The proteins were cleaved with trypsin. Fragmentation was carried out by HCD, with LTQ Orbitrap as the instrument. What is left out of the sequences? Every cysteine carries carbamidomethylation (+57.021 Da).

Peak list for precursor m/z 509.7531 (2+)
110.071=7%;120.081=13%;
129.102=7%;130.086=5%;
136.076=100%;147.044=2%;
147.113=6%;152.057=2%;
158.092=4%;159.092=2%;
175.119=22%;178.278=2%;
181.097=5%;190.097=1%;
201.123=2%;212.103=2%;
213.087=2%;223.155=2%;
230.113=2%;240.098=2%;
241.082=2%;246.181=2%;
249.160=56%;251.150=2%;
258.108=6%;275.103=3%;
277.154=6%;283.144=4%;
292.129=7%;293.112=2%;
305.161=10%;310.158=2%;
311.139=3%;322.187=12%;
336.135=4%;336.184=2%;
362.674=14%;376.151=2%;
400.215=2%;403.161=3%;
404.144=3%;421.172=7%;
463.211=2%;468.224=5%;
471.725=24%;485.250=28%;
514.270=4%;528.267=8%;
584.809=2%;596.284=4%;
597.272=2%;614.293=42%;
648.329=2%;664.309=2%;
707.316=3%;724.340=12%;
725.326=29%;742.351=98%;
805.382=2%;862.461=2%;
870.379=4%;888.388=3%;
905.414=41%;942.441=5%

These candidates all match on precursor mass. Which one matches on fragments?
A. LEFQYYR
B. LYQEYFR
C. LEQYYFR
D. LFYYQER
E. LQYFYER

B: LYQEYFR.

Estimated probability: 0.99
Annotation: 175.119 [y1]; 322.187 [y2]; 485.250 [y3]; 614.293 [y4]; 742.351 [y5]; 905.414 [y6]; 277.154 [b2]; 158.092 [y1-NH3]; 305.161 [y2-NH3]; 468.224 [y3-NH3]; 596.284 [y4-H2O]; 597.272 [y4-NH3]; 724.340 [y5-H2O]; 725.326 [y5-NH3]; 362.674 [y5-H2O++]; 888.388 [y6-NH3]; 249.160 [a2]; 230.113 [int(QE-CO)]; 240.098 [int(QE-H2O)]; 258.108 [int(QE)]; 275.103 [int(EY-H2O)]; 283.144 [int(YF-CO)]; 292.129 [int(YQ)]; 293.112 [int(EY)]; 311.139 [int(YF)]; 403.161 [int(YQE-H2O)]; 421.172 [int(YQE)]; 120.081 [F immonium]; 136.076 [Y immonium]